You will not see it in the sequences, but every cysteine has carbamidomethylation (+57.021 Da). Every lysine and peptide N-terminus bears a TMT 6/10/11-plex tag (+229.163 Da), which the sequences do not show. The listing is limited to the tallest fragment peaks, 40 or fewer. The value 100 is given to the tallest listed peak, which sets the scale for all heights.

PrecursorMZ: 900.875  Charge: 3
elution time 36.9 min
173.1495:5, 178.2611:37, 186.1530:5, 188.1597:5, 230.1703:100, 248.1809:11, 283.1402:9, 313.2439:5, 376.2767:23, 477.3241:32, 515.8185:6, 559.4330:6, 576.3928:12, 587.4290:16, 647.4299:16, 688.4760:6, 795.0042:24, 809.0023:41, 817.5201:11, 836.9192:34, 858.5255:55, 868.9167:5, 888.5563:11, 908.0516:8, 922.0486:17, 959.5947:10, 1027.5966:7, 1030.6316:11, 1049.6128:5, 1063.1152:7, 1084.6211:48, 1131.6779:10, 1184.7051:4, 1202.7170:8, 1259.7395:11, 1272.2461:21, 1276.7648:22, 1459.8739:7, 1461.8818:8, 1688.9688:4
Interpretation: KTEAAATAGKPEPNAVTK (99%)
Modifications: only the fixed ones
Molecular formula: C108[13C]16H210N26[15N]4O35
Monoisotopic mass: 2699.5993 Da
Share of listed intensity explained: 70%
Backbone bonds with an ion: 15 of 17
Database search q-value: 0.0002
Neutral mass: 2699.603 Da
Matched peaks:
230.1703,whole tag
283.1402,PNA internal
376.2767,y1
477.3241,y2
515.8185,b6^2+
559.4330,a1
576.3928,y3
587.4290,b1
647.4299,y4
688.4760,b2
809.0023,b10^2+
817.5201,b3
858.5255,y6
888.5563,b4
922.0486,b12^2+
959.5947,b5
1027.5966,b14^2+
1030.6316,b6
1063.1152,b15^2+
1084.6211,y8
1131.6779,b7
1184.7051,b8-H2O
1202.7170,b8
1259.7395,b9

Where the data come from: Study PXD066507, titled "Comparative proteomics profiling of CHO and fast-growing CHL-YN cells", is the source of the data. Organism of origin: Cricetulus griseus. The study compares the proteomes of antibody-producing Chinese hamster lung (CHL-YN) cells, antibody-producing CHO-K1 cells and Chinese hamster lung tissue. The aim is to find which features of the fast-growing CHL-YN host come from the tissue and which are unique to the cell line. Biological triplicates of each group were TMT10plex-labelled, pooled and fractionated into 24 fractions, so each run holds all groups. The sample: tmt channels: CHO-K1-IgG cells, CHL-YN-IgG cells, lung tissue (triplicates); fraction: 12. Digest: trypsin. Spectra from Orbitrap Fusion Lumos, fragmentation method HCD.